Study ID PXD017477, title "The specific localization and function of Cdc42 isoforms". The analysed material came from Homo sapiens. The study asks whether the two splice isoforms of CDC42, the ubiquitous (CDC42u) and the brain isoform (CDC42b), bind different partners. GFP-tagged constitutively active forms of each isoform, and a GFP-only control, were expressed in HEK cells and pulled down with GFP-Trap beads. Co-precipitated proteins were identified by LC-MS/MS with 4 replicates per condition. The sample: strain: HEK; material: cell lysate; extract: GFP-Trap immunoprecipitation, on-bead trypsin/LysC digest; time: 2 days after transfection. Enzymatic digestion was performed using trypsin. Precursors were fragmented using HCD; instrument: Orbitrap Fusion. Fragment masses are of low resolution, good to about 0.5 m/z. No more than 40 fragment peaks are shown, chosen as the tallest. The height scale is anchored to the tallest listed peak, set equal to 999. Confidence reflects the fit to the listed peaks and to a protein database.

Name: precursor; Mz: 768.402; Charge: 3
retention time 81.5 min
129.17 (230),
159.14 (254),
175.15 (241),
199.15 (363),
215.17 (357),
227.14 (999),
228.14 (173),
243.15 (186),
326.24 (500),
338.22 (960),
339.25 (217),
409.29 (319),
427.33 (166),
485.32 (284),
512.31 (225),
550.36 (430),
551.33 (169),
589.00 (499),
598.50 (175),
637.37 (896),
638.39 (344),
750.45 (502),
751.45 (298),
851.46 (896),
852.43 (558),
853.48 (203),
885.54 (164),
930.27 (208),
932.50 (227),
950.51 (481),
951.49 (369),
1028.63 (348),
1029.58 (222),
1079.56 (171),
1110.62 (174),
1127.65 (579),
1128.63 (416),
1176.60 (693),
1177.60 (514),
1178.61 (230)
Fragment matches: 227.14 y3^2, 338.22 y2, 637.37 y5, 851.46 y7, 1176.60 y10, 1127.65 b9, 852.43 y7 isotope, 1177.60 y10 isotope, 750.45 y6, 326.24 b3-H2O, 589.00 y10^2, 950.51 y8, 550.36 y4, 1128.63 b9 isotope, 951.49 y8 isotope, 215.17 a2, 1028.63 b8, 751.45 y6 isotope, 159.14 imm W, 175.15 y1, 932.50 y8-H2O, 512.31 b4-H2O, 1029.58 b8 isotope, 243.15 b2, 1110.62 b9-NH3, 1079.56 y9, 551.33 y4 isotope
Putative peptide: ELTWLKQEVPEVTLSPDYR
Conf.: secure
Modified residues: none; Molecular formula: C105H163N25O33; Monoisotopic mass: 2302.1845 Da; Bonds covered: 12 of 18; Protein: Puratrophin-1 (PLEKHG4, Q58EX7); Residues: 400-418; Organism: Homo sapiens; Measured neutral mass: 2302.184 Da